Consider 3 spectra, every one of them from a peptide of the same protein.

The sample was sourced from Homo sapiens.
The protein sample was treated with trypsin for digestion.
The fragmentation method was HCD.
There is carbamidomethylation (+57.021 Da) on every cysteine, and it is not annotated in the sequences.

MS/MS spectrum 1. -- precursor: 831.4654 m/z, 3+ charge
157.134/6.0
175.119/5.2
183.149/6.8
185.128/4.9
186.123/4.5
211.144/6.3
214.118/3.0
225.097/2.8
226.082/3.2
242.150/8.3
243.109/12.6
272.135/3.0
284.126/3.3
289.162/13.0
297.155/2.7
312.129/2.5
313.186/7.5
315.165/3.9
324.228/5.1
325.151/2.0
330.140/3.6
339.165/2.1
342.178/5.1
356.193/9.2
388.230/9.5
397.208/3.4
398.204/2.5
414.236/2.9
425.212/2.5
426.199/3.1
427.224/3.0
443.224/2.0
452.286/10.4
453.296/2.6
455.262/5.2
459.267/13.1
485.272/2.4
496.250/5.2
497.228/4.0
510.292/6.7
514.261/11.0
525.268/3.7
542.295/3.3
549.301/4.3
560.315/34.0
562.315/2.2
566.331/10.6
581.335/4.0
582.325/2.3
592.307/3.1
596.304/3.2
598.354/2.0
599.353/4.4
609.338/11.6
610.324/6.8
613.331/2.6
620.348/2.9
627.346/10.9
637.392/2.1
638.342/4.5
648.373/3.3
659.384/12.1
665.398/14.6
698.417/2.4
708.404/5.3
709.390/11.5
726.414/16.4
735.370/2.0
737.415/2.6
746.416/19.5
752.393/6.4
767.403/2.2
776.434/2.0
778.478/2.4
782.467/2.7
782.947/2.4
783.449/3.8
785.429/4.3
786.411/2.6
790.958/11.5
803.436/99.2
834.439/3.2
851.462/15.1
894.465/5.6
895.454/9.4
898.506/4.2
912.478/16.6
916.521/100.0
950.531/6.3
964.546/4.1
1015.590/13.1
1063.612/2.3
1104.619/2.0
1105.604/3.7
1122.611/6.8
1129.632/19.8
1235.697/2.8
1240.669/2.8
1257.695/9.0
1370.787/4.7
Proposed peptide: AIQNSLVGEPILQNVLGSVTAVNR
Chance of being right: 99%
Could also be: none
What each peak is: 157.134 = a2, 175.119 = y1, 183.149 = internal PI-CO, 185.128 = b2, 186.123 = internal NV-CO, 211.144 = internal PI, 214.118 = internal NV, 242.150 = internal IQ, 243.109 = internal QN, 272.135 = y2-NH3, 284.126 = internal GEP, 289.162 = y2, 297.155 = internal NSL-H2O, 312.129 = internal QNS-H2O, 313.186 = b3, 315.165 = internal NSL, 324.228 = internal PIL, 330.140 = internal QNS, 342.178 = internal QNV, 356.193 = internal IQN, 388.230 = y3, 397.208 = internal GEPI, 414.236 = internal NSLV, 443.224 = internal IQNS, 452.286 = internal PILQ, 455.262 = internal LQNV, 459.267 = y4, 496.250 = b5-H2O, 514.261 = b5, 560.315 = y5, 566.331 = internal PILQN, 599.353 = a6, 609.338 = b6-H2O, 610.324 = b6-NH3, 620.348 = y12-H2O^2, 627.346 = b6, 659.384 = y6, 665.398 = internal PILQNV, 698.417 = a7, 708.404 = b7-H2O, 709.390 = b7-NH3, 726.414 = b7, 746.416 = y7, 785.429 = y8-H2O, 786.411 = y8-NH3, 790.958 = y15^2, 803.436 = y8, 894.465 = b9-H2O, 895.454 = b9-NH3, 898.506 = y9-H2O, 912.478 = b9, 916.521 = y9, 1015.590 = y10, 1122.611 = b11, 1129.632 = y11, 1235.697 = b12, 1240.669 = y12-NH3, 1257.695 = y12, 1370.787 = y13

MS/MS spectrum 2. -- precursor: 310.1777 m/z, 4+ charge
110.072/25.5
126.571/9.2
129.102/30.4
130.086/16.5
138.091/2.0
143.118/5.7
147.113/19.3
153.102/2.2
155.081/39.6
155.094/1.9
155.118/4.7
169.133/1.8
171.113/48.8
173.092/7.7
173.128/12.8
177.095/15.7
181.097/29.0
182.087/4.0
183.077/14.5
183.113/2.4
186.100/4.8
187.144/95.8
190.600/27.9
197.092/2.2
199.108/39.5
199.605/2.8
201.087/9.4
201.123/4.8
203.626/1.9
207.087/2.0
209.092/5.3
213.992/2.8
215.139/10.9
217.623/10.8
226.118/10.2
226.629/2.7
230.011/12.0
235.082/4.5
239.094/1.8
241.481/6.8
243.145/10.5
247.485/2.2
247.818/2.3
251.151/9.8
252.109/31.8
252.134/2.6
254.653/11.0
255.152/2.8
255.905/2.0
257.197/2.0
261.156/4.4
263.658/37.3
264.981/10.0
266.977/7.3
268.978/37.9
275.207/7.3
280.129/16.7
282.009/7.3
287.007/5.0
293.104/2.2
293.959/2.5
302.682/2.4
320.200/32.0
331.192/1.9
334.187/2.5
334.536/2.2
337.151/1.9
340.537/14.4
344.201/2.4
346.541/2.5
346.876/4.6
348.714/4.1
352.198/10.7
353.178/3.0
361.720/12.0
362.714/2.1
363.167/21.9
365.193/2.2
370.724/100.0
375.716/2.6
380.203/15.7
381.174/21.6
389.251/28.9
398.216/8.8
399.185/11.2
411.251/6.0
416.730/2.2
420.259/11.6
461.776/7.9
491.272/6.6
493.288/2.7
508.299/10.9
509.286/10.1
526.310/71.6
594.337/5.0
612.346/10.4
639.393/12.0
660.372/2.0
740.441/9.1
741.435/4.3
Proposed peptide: EAPTVTLHNKK
Chance of being right: 99%
Could also be: none
What each peak is: 110.072 = H immonium, 129.102 = y1-H2O, 130.086 = y1-NH3, 147.113 = y1, 173.092 = a2, 183.077 = b2-H2O, 201.087 = b2, 247.485 = y6^3, 257.197 = y2-H2O, 263.658 = y4^2, 275.207 = y2, 280.129 = b3-H2O, 320.200 = y5^2, 334.187 = internal TLH-H2O, 346.541 = y9^3, 352.198 = internal TLH, 361.720 = y6-H2O^2, 365.193 = internal LHN, 370.724 = y6^2, 380.203 = internal HNK, 381.174 = b4-H2O, 389.251 = y3, 399.185 = b4, 411.251 = y7-H2O^2, 420.259 = y7^2, 461.776 = y8-H2O^2, 493.288 = internal LHNK, 508.299 = y4-H2O, 509.286 = y4-NH3, 526.310 = y4, 639.393 = y5, 740.441 = y6

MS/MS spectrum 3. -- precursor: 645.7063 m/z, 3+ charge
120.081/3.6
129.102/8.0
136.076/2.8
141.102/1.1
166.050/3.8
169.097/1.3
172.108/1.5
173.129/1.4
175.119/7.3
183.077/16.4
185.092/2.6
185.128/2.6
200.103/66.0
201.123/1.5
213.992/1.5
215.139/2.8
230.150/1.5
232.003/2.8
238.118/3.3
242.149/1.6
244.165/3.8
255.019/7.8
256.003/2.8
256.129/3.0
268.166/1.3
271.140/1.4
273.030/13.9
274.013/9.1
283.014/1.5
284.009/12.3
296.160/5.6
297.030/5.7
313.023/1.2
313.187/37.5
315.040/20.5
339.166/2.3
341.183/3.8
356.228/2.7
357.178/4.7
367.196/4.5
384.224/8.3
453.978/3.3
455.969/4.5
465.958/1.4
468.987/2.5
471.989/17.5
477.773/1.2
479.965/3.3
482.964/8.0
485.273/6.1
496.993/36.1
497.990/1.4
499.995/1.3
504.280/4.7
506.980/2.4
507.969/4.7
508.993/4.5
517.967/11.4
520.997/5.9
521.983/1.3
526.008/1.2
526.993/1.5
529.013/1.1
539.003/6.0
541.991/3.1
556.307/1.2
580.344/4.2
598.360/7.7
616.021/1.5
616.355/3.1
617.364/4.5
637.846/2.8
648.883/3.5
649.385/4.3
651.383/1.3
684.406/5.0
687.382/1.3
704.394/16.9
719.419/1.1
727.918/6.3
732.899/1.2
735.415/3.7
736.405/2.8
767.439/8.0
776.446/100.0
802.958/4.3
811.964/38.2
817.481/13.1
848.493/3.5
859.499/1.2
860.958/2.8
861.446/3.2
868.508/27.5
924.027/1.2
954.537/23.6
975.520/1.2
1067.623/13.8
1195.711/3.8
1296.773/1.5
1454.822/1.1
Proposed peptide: AQLAPSATKLHISLSLER
Chance of being right: 99%
Could also be: none
What each peak is: 141.102 = internal AP-CO, 169.097 = internal AP, 172.108 = a2, 173.129 = internal IS-CO, 175.119 = y1, 183.077 = b2-NH3, 185.092 = internal PS, 185.128 = internal LA, 200.103 = b2, 201.123 = internal IS, 230.150 = internal TK, 238.118 = internal APS-H2O, 242.149 = internal QL, 256.129 = internal APS, 296.160 = b3-NH3, 313.187 = b3, 356.228 = a4, 357.178 = internal PSAT, 367.196 = b4-NH3, 384.224 = b4, 477.773 = y8^2, 485.273 = internal PSATK, 504.280 = y4, 598.360 = y10^2, 616.355 = b12^2, 617.364 = y5, 648.883 = y11^2, 649.385 = y11^2 isotope, 684.406 = y12^2, 704.394 = y6, 727.918 = y13^2, 767.439 = y14-H2O^2, 776.446 = y14^2, 802.958 = y15-H2O^2, 811.964 = y15^2, 817.481 = y7, 859.499 = y16-H2O^2, 868.508 = y16^2, 924.027 = y17-NH3^2, 954.537 = y8, 1067.623 = y9, 1195.711 = y10, 1296.773 = y11, 1454.822 = y13

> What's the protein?
BPI fold-containing family B member 3 (BPIFB3, P59826).

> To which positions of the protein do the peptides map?
AIQNSLVGEPILQNVLGSVTAVNR (38-61), EAPTVTLHNKK (341-351), AQLAPSATKLHISLSLER (385-402).

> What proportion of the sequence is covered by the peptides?
53 out of 472 residues (11%).